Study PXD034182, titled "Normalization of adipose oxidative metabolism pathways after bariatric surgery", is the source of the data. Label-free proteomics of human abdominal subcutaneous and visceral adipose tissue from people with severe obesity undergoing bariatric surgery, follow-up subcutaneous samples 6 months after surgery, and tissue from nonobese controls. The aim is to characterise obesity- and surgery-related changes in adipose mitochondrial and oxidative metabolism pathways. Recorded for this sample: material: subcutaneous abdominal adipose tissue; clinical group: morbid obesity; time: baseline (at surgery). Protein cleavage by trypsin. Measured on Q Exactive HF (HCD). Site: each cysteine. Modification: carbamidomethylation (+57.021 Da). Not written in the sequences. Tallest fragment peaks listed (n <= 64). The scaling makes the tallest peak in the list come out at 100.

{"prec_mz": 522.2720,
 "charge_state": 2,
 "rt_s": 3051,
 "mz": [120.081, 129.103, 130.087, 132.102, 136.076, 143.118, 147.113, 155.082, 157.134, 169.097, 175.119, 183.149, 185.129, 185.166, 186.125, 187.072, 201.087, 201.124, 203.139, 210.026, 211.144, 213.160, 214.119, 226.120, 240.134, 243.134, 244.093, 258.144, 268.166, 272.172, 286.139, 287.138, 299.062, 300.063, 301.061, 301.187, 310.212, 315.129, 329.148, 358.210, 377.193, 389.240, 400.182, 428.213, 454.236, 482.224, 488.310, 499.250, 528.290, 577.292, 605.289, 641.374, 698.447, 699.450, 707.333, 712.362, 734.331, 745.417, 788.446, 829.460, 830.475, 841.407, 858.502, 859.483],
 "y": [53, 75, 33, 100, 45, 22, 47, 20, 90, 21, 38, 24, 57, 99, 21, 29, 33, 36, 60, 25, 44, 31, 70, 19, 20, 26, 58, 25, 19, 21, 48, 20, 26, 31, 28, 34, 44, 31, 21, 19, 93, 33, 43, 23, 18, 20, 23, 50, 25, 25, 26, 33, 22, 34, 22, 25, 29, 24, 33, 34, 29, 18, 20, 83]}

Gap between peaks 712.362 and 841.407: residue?
Measured gap 129.045 versus residue mass 129.043: a match to glutamate (E).

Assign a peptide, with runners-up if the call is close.
VNVDAVGGEAL - high, 99%

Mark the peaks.
* 132.10 = y1
* 214.12 = b2
* 203.14 = y2
* 185.13 = y2-H2O
* 499.25 = b5
* 712.36 = b8
* 428.21 = b4
* 186.13 = a2
* 482.22 = b5-NH3
* 841.41 = b9

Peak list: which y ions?
y1 and y2.

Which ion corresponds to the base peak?
The peak at m/z 132.102 comes from y1, that is, the last residue (L), charge 1+.

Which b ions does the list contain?
b2, b4, b5, b8 and b9.

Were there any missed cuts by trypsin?
Count: 0.